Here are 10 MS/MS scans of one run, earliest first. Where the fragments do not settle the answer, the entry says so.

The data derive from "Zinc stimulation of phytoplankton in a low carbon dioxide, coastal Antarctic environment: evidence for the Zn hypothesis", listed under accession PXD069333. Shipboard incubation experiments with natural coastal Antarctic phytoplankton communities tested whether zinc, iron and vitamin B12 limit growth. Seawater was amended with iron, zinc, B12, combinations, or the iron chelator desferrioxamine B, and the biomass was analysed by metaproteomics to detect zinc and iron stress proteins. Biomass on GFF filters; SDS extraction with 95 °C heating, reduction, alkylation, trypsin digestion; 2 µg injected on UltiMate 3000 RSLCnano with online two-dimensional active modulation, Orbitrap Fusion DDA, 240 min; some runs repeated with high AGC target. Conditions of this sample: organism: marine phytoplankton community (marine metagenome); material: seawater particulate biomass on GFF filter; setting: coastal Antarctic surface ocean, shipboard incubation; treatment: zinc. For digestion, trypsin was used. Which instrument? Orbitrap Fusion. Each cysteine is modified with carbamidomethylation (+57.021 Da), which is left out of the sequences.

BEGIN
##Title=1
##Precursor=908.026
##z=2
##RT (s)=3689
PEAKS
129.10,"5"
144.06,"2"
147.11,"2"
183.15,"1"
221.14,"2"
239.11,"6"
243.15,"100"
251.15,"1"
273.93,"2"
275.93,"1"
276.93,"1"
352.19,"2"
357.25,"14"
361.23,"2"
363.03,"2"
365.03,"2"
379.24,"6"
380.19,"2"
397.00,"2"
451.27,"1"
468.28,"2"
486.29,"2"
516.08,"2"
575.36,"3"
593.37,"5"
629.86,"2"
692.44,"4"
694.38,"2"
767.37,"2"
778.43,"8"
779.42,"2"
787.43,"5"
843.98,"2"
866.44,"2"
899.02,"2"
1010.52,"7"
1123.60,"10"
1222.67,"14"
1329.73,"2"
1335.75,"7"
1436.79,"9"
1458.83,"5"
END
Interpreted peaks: nothing assigned
Leading candidate: unidentified

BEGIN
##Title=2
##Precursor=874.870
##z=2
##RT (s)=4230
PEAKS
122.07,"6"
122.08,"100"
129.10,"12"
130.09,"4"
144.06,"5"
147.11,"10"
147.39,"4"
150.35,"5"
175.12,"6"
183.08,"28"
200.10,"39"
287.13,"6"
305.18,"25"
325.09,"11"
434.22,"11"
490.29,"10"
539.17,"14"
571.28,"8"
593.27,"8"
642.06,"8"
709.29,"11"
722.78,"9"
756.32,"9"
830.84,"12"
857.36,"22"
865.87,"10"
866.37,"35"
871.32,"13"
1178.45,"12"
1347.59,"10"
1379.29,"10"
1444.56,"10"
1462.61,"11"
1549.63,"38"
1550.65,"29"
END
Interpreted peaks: 129.10 = y1-H2O, 130.09 = y1-NH3, 147.11 = y1, 183.08 = b2-NH3, 200.10 = b2, 287.13 = b3, 305.18 = y3, 434.22 = y4, 539.17 = b5, 571.28 = y5, 722.78 = b12++, 830.84 = y14-NH3++, 865.87 = parent-H2O++, 1178.45 = b10, 1347.59 = y11, 1444.56 = b12, 1462.61 = y12, 1549.63 = y13
Leading candidate: AQSDDSELFYHEGTK, carrying a sodium ion in place of a proton (+21.982 Da) at an undetermined site
Estimated confidence: 0.90
Alternative assignments: n/a

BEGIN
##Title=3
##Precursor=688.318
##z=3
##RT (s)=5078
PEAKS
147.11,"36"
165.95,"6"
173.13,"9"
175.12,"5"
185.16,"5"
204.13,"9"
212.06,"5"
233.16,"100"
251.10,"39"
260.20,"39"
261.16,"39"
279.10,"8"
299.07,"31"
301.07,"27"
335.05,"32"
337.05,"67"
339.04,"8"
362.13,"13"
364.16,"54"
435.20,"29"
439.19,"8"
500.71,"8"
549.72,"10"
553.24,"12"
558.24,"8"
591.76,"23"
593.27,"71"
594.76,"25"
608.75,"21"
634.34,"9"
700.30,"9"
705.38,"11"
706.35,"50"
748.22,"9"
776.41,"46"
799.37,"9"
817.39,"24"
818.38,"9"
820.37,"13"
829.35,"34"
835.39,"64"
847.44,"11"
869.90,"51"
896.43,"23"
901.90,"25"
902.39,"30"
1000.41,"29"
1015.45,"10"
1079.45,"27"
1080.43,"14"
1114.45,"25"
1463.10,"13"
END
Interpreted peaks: 147.11 = y1, 233.16 = a2, 260.20 = y2, 261.16 = b2, 608.75 = b10++, 634.34 = y6, 705.38 = y7, 776.41 = y8, 820.37 = y16++, 829.35 = b16-NH3++, 847.44 = y9, 869.90 = y17-CH4SO++, 901.90 = y17++, 902.39 = b17++, 1015.45 = b9-CH4SO, 1079.45 = b9
Leading candidate: FLYSM[Oxidation]EGVNHAAATSGEIK + a sodium ion in place of a proton (+21.982 Da) (site open)
Estimated confidence: 0.80
Alternative assignments: FLYSMEGVNH[Oxidation]AAATSGEIK with a sodium ion in place of a proton (+21.982 Da) (unlocalised) (0.05)
The doubt is over which residue is modified.

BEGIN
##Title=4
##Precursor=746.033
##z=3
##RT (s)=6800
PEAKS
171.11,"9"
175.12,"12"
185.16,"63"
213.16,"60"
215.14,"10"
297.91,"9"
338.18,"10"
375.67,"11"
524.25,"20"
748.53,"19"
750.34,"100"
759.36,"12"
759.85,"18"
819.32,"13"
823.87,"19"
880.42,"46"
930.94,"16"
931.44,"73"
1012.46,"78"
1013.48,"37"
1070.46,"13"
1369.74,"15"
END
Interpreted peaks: 185.16 = a2, 213.16 = b2, 215.14 = internal TI, 338.18 = y2, 375.67 = y6++, 524.25 = y4, 750.34 = y6, 823.87 = y14++, 880.42 = y15++, 930.94 = y16++, 1012.46 = y17++
Leading candidate: LVYTIEAYAPSQKPEGERY + a sodium ion in place of a proton (+21.982 Da) (site open)
Estimated confidence: 0.40
Alternative assignments: n/a

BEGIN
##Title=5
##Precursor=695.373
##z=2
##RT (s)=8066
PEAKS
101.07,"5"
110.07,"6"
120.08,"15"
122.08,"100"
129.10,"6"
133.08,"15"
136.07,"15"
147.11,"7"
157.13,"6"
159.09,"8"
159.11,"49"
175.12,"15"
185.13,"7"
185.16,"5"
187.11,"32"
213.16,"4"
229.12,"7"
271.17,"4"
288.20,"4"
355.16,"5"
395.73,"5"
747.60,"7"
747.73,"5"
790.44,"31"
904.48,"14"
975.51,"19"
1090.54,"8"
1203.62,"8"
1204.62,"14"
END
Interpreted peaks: 120.08 = imm F, 159.11 = a2, 175.12 = y1, 185.16 = internal VL-CO, 187.11 = b2, 213.16 = internal VL, 229.12 = internal LD, 288.20 = y2, 395.73 = y6++, 790.44 = y6, 904.48 = y7, 975.51 = y8, 1090.54 = y9, 1203.62 = y10
Leading candidate: SVLDANP[Oxidation]ELFIR
Estimated confidence: 0.70
Alternative assignments: n/a

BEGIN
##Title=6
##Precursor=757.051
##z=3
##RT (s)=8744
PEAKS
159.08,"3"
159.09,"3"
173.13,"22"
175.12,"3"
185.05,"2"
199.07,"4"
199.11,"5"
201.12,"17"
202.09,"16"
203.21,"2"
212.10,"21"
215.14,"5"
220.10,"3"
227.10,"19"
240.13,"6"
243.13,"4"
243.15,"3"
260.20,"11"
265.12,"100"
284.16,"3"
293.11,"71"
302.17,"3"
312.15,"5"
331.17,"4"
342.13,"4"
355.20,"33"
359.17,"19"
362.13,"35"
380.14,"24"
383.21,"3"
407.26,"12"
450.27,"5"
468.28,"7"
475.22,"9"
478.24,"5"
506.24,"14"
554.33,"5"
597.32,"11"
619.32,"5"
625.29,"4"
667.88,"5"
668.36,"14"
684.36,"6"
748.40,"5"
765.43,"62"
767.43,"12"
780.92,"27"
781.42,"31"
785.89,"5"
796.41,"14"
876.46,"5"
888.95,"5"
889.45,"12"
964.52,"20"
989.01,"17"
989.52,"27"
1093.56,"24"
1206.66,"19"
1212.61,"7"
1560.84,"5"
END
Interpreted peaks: nothing assigned
Leading candidate: no peptide assigned

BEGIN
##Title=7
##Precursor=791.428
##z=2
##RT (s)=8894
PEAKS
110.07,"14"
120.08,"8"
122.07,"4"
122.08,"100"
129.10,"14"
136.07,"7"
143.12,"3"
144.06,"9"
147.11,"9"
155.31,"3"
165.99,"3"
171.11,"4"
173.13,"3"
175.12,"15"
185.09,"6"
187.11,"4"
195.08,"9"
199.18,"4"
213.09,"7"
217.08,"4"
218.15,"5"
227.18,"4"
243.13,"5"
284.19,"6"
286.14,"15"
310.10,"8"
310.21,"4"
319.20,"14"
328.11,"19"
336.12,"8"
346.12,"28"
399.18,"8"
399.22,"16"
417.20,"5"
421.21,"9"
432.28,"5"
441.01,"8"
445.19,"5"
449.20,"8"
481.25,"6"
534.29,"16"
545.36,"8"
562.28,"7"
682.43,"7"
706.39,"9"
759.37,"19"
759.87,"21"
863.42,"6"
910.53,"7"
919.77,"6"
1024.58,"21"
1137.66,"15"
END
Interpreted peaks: 110.07 = imm H, 129.10 = y1-H2O, 147.11 = y1, 213.09 = b2-H2O, 218.15 = y2, 319.20 = y3, 328.11 = b3-H2O, 346.12 = b3, 417.20 = a4, 432.28 = y4, 445.19 = b4, 545.36 = y5, 682.43 = y6, 910.53 = y8, 1024.58 = y9, 1137.66 = y10
Leading candidate: ETDVINDLHLLTAK
Estimated confidence: 0.99
Alternative assignments: n/a
Mods: none; Backbone bonds with an ion: 10 of 13; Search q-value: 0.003; Order not fixed by the main ion series: E1-D3, D7-L8

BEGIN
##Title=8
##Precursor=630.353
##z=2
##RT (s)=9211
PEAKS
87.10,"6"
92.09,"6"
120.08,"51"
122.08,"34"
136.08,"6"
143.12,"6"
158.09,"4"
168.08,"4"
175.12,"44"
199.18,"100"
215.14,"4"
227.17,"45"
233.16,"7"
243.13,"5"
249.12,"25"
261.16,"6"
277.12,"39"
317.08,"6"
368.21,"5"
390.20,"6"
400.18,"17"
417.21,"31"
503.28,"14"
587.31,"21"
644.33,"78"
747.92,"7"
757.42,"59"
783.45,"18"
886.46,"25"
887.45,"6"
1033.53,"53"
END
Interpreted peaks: 120.08 = imm F, 158.09 = y1-NH3, 175.12 = y1, 199.18 = a2, 215.14 = internal EL-CO, 227.17 = b2, 233.16 = internal LF-CO, 243.13 = internal EL, 249.12 = internal FE-CO, 261.16 = internal LF, 277.12 = internal FE, 390.20 = internal LFE, 400.18 = y3-NH3, 417.21 = y3, 503.28 = b4, 587.31 = y5, 644.33 = y6, 757.42 = y7, 886.46 = y8, 1033.53 = y9
Leading candidate: LLFELGGIP[Oxidation]ER
Estimated confidence: 0.55
Alternative assignments: LIFELGGLP[Oxidation]ER (0.20)
These differ only by I and L, which have the same mass.

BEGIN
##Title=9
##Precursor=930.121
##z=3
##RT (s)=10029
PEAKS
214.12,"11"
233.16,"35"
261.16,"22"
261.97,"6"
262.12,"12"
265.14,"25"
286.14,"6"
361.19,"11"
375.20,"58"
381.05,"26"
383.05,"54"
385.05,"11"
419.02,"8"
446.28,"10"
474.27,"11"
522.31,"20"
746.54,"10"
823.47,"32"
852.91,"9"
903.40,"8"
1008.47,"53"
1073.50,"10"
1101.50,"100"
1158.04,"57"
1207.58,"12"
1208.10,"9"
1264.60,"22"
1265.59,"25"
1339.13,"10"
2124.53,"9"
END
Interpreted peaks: 214.12 = internal NV, 233.16 = a2, 261.16 = b2, 262.12 = internal FN, 361.19 = internal FNV, 375.20 = b3, 446.28 = a4, 474.27 = b4, 522.31 = y4, 823.47 = y7, 852.91 = y15++, 1008.47 = y18++, 1101.50 = y20++, 1158.04 = y21++, 1207.58 = y22++, 1264.60 = y23++
Leading candidate: IFNVLGEPVDELGPCTSDSTLPIHR, carrying a sodium ion in place of a proton (+21.982 Da) at an undetermined site
Estimated confidence: 0.40
Alternative assignments: n/a

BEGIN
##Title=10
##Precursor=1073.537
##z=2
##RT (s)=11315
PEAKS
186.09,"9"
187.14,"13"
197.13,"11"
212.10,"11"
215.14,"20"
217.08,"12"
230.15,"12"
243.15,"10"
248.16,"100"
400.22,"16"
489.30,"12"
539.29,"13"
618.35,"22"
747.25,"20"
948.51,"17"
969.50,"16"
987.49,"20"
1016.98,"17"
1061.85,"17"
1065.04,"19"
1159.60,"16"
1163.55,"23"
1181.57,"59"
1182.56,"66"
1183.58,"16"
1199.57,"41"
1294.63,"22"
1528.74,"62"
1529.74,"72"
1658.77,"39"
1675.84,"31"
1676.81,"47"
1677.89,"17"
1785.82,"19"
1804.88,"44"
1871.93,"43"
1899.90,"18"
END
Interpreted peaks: nothing assigned
Leading candidate: unassigned